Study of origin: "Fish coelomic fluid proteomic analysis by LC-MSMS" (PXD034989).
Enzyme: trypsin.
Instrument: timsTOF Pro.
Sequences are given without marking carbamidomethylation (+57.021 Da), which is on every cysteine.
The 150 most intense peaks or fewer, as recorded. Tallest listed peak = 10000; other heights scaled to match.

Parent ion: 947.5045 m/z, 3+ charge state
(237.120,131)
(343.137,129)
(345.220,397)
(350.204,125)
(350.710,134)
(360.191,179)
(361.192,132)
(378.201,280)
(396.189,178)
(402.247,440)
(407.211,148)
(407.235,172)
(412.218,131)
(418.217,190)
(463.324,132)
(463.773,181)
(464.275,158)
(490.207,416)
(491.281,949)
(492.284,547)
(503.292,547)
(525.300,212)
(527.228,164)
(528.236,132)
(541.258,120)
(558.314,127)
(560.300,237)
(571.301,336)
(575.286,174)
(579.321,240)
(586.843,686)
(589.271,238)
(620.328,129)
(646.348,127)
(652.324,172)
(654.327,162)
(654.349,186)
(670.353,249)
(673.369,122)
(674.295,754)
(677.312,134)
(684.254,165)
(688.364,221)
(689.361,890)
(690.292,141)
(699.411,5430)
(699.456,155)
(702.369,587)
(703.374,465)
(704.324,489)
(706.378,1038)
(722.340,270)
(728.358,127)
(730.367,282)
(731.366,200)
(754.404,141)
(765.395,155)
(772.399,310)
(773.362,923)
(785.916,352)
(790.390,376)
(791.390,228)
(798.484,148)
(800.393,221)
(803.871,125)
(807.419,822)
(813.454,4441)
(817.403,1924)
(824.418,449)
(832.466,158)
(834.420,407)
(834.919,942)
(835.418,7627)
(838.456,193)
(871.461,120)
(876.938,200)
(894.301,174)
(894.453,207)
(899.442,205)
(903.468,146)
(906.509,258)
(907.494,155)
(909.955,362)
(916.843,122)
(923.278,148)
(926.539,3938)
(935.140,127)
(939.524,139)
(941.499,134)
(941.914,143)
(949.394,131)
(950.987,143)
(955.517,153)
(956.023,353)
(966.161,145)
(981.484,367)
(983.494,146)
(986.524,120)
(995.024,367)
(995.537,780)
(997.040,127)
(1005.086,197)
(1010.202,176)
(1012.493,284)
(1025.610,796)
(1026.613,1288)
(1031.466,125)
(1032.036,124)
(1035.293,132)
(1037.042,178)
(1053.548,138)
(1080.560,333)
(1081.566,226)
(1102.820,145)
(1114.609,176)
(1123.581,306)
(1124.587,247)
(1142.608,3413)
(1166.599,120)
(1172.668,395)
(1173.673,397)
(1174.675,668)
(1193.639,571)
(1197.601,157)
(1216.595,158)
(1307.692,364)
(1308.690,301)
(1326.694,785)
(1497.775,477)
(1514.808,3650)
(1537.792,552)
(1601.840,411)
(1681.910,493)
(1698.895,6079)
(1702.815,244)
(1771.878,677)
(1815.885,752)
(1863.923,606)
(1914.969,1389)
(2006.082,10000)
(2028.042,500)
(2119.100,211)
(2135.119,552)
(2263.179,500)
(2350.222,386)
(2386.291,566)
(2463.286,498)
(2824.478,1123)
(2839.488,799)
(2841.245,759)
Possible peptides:
1. YTILSQEPPLPSPNMFVINPVTGGIR (99%)
Modified residues: none
Bonds covered: 18 of 25
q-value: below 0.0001
Neutral mass: 2839.492 Da
Residues the ladder does not order: Y1-I3, P13-N14, P20-V21, G24-R26
Assigned peaks: 237.120 [a2] | 345.220 [y3] | 350.204 [y7^2] | 360.191 [b3-H2O] | 378.201 [b3] | 396.189 [internal PSPN] | 402.247 [y4] | 407.235 [y8^2] | 412.218 [internal NPVT] | 463.773 [y9^2] | 464.275 [y9^2 isotope] | 490.207 [internal PNMF] | 491.281 [b4] | 492.284 [internal PPLPS] | 503.292 [y5] | 525.300 [internal PVTGGI] | 527.228 [internal PSPNM] | 560.300 [b5-H2O] | 586.843 [y11^2] | 674.295 [internal PSPNMF] | 688.364 [b6-H2O] | 689.361 [b6-NH3] | 699.411 [y7] | 706.378 [b6] | 807.419 [a7] | 813.454 [y8] | 817.403 [b7-H2O] | 835.418 [b7] | 906.509 [y17^2] | 926.539 [y9] | 941.499 [prec-H2O^3] | 995.024 [y19-NH3^2] | 1012.493 [b9-NH3] | 1025.610 [y10] | 1114.609 [a10] | 1123.581 [y21-NH3^2] | 1142.608 [b10] | 1166.599 [y22-H2O^2] | 1172.668 [y11] | 1173.673 [y11 isotope] | 1326.694 [b12] | 1497.775 [y14-NH3] | 1514.808 [y14] | 1537.792 [b14] | 1601.840 [y15] | 1698.895 [y16] | 1815.885 [b16] | 1914.969 [b17] | 2006.082 [y19] | 2028.042 [b18] | 2135.119 [y20] | 2263.179 [y21] | 2350.222 [y22] | 2463.286 [y23]